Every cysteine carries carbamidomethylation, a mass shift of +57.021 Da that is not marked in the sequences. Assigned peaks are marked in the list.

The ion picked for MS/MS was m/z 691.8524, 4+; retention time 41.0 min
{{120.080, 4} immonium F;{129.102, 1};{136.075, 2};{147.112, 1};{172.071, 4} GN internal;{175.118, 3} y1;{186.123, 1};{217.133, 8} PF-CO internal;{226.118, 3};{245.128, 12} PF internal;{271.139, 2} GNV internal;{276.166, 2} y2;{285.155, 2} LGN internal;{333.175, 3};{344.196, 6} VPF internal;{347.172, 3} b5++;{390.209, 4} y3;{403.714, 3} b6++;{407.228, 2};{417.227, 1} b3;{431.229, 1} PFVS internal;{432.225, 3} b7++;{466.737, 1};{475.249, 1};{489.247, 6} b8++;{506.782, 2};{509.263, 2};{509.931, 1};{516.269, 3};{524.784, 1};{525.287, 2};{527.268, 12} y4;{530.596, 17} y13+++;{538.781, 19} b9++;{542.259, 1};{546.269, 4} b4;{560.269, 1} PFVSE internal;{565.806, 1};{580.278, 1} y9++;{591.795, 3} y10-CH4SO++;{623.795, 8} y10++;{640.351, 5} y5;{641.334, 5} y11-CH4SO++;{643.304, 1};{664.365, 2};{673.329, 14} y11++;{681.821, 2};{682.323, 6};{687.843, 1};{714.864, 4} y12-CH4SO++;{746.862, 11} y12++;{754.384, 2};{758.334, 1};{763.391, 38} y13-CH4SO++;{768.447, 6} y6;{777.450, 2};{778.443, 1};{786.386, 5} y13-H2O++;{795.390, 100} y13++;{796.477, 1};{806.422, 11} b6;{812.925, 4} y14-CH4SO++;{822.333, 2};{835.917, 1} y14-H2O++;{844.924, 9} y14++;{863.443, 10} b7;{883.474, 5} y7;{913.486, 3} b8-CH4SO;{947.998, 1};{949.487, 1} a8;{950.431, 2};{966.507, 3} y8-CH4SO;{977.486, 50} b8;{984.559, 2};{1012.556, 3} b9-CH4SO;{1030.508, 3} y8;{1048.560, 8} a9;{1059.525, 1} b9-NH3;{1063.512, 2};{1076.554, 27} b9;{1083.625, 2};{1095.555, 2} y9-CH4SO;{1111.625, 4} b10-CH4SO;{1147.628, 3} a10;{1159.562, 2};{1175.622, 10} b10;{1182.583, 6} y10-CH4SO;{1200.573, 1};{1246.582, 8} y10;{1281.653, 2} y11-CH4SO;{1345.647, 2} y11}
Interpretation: RLM[+15.9949]EFLGNVVPFVSEM[+15.9949]DKIHNTR
Match confidence: 0.99
Modified residues: oxidation on M3 and oxidation on M16 | Precursor mass error: -1.1 ppm | Share of listed intensity explained: 88% | Backbone bonds with an ion: 20 of 22

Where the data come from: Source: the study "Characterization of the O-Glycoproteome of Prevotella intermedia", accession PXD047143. The sample is from Prevotella intermedia ATCC 25611 = DSM 20706. The sample: strain: ATCC 25611. The proteins had been digested by trypsin. MS/MS acquired on Orbitrap Fusion Lumos.